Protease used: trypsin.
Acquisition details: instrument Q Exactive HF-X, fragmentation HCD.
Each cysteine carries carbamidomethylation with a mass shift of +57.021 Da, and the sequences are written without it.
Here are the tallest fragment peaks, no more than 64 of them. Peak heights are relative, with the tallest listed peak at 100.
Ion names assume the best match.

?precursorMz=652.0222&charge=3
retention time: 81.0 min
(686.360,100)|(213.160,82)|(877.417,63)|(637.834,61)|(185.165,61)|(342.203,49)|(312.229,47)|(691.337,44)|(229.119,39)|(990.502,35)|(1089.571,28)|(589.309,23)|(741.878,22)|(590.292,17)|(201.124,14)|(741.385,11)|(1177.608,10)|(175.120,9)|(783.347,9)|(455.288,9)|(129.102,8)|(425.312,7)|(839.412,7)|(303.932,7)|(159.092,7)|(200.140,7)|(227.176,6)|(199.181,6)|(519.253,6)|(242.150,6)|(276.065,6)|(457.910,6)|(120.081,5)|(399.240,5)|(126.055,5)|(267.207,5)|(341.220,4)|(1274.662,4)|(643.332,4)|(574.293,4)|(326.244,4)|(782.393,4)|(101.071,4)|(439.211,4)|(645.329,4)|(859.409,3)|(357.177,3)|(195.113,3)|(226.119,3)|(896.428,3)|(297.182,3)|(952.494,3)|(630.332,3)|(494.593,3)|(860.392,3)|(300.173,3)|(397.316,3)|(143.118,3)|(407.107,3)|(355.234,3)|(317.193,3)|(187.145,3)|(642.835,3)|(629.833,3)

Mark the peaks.
175.12 (y1 +R), 317.19 (y3 +AA), 574.29 (y6 +GAE), 645.33 (y7 +A), 782.39 (y8 +H), 839.41 (y9 +G), 952.49 (y10 +L), 1177.61 (y12 +PQ), 589.31 (y12^2+), 1274.66 (y13 +P), 637.83 (y13^2+), 686.36 (y14^2+ +P), 229.12 (b2 +DL), 342.20 (b3 +L), 455.29 (b4 +L), 741.39 (y15-H2O^2+), 741.88 (y15-NH3^2+), 201.12 (a2), 195.11 (int(PP)), 199.18 (int(LL-CO)), 226.12 (int(QP)), 227.18 (int(LL)), 242.15 (int(LQ)), 355.23 (int(LLQ)), 630.33 (int(PPQLGH)), 101.07 (Imm-Q)

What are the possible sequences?
DLLLQPPPQLGHAGAEAAR
Conf.: 99%
Probable co-eluting peptide: VIVLWTANTER, charge 2, m/z 651.37; its peaks: 213.16 (b2), 312.23 (b3), 425.31 (b4), 519.25 (y4), 590.29 (y5), 691.34 (y6), 877.42 (y7), 990.50 (y8), 1089.57 (y9)